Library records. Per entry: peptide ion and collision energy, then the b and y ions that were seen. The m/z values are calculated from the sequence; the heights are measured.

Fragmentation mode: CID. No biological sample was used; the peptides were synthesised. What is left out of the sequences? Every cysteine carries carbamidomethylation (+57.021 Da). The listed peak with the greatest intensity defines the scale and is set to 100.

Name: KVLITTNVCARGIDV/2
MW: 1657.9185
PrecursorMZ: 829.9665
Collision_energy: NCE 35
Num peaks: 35
341.25 6 b3
385.74 1 b7^2
395.70 2 y7^2
403.22 2 y4
454.34 13 b4
502.25 9 y9^2
515.29 3 b9^2
550.81 2 b10^2
555.39 7 b5
559.32 9 y5
603.30 6 y11^2
628.86 10 b11^2
630.36 9 y6
656.43 8 b6
657.37 14 b12^2
659.84 3 y12^2
713.91 65 b13^2
716.38 6 y13^2
765.92 17 y14^2
770.48 18 b7
771.43 100 b14^2
790.39 38 y7
869.55 13 b8
889.46 15 y8
1003.50 22 y9
1029.58 8 b9
1100.61 6 b10
1104.55 31 y10
1205.59 68 y11
1256.71 3 b11
1313.74 2 b12
1318.68 24 y12
1426.82 1 b13
1431.76 25 y13
1530.83 8 y14

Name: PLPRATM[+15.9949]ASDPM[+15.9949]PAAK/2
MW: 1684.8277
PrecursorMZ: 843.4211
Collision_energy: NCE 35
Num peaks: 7
386.24 8 y4
630.33 67 y6
734.85 2 b14^2
738.35 6 y14^2
770.37 4 b15^2
1056.51 100 b10
1300.60 4 b12

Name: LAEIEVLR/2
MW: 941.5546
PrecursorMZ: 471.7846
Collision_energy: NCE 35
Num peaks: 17
175.12 12 y1
185.13 46 b2
258.66 1 y4^2
288.20 25 y2
314.17 33 b3
315.20 5 y5^2
379.72 12 y6^2
387.27 23 y3
415.24 4 y7^2
427.26 22 b4
516.31 64 y4
556.30 9 b5
629.40 58 y5
655.37 7 b6
758.44 100 y6
768.45 5 b7
829.48 14 y7

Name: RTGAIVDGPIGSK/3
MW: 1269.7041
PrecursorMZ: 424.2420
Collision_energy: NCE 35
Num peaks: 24
129.58 1 b2^2
147.11 2 y1
250.15 10 b5^2
251.16 4 y5^2
279.67 8 y6^2
291.17 10 y3
299.69 96 b6^2
337.18 31 y7^2
357.20 37 b7^2
386.21 46 b4
386.71 45 y8^2
404.25 3 y4
434.24 3 b9^2
443.26 2 y9^2
490.78 10 b10^2
499.30 100 b5
501.30 18 y5
519.29 4 b11^2
558.32 35 y6
562.81 5 b12^2
598.37 18 b6
673.35 74 y7
713.39 6 b7
772.42 7 y8

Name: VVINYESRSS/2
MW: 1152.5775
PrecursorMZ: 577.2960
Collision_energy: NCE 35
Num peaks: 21
193.08 6 y2
199.14 18 b2
312.23 9 b3
349.18 9 y3
364.66 2 y6^2
426.27 10 b4
436.22 24 y4
478.23 49 y8^2
481.26 35 b8^2
524.77 100 b9^2
527.76 3 y9^2
565.26 31 y5
589.33 9 b5
718.38 8 b6
728.32 33 y6
805.41 4 b7
842.36 58 y7
955.45 67 y8
961.51 31 b8
1048.54 3 b9
1054.52 2 y9

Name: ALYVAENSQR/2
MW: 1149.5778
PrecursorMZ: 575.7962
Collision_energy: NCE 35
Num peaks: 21
175.12 5 y1
185.13 5 b2
303.18 22 y2
317.15 3 y5^2
348.19 40 b3
352.67 2 y6^2
390.21 14 y3
402.20 5 y7^2
447.26 40 b4
483.74 73 y8^2
504.25 78 y4
518.30 44 b5
540.28 17 y9^2
633.30 52 y5
647.34 17 b6
704.33 100 y6
761.38 10 b7
803.40 52 y7
848.41 11 b8
966.46 27 y8
976.47 10 b9

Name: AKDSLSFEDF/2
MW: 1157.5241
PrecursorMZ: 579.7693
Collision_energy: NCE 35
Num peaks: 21
166.09 17 y1
200.14 9 b2
281.11 32 y2
301.66 2 b6^2
315.17 6 b3
375.20 4 b7^2
402.20 11 b4
410.16 15 y3
439.72 4 b8^2
497.23 100 b9^2
515.28 79 b5
544.25 13 y9^2
557.22 87 y4
602.31 19 b6
644.26 55 y5
749.38 34 b7
757.34 9 y6
844.37 2 y7
878.43 57 b8
959.40 11 y8
993.45 62 b9

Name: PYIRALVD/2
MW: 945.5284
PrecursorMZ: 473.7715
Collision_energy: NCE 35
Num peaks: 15
233.11 31 y2
261.12 15 b2
301.18 1 b5^2
343.71 11 y6^2
357.72 50 b6^2
374.21 2 b3
407.25 100 b7^2
417.23 3 y4
530.31 7 b4
573.34 10 y5
601.35 4 b5
686.42 42 y6
714.43 40 b6
813.50 19 b7
849.48 10 y7

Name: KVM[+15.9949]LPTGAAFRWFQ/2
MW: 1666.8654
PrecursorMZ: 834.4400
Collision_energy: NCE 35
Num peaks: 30
294.14 2 y2
375.21 2 b3
407.73 1 b8^2
480.22 1 y3
488.29 9 b4
590.80 7 y10^2
594.83 2 b11^2
636.33 6 y4
647.34 4 y11^2
686.39 2 b6
687.87 3 b12^2
720.86 2 y12^2
743.41 2 b7
761.41 32 b13^2
770.39 5 y13^2
783.39 8 y5
814.45 4 b8
854.43 10 y6
885.49 2 b9
925.47 5 y7
982.49 10 y8
1032.55 3 b10
1083.54 6 y9
1180.59 100 y10
1188.66 2 b11
1293.67 14 y11
1374.74 1 b12
1440.71 7 y12
1521.80 2 b13
1539.78 3 y13

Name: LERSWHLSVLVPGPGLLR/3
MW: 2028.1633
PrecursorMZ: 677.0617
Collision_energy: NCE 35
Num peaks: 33
355.22 10 y7^2
404.76 2 y8^2
405.21 4 b6^2
461.30 1 y9^2
461.75 9 b7^2
486.27 2 b4
505.26 9 b8^2
510.83 2 y10^2
554.80 18 b9^2
555.36 13 y5
610.89 3 y12^2
611.34 72 b10^2
612.38 11 y6
660.87 80 b11^2
709.44 100 y7
737.91 5 b13^2
772.46 2 y14^2
786.44 3 b14^2
808.50 19 y8
809.41 10 b6
814.95 3 b15^2
815.98 3 y15^2
871.49 1 b16^2
894.03 4 y16^2
921.59 9 y9
922.49 9 b7
928.03 1 b17^2
958.55 1 y17^2
1009.52 1 b8
1020.66 3 y10
1107.69 3 y11
1108.59 3 b9
1320.74 4 b11

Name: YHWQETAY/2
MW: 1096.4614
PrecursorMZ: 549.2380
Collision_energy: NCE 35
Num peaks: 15
182.08 48 y1
253.12 19 y2
301.13 6 b2
354.17 6 y3
423.18 3 b6^2
458.70 33 b7^2
467.71 7 y7^2
483.21 7 y4
487.21 4 b3
611.27 2 y5
615.27 9 b4
744.31 15 b5
797.35 4 y6
845.36 20 b6
916.39 100 b7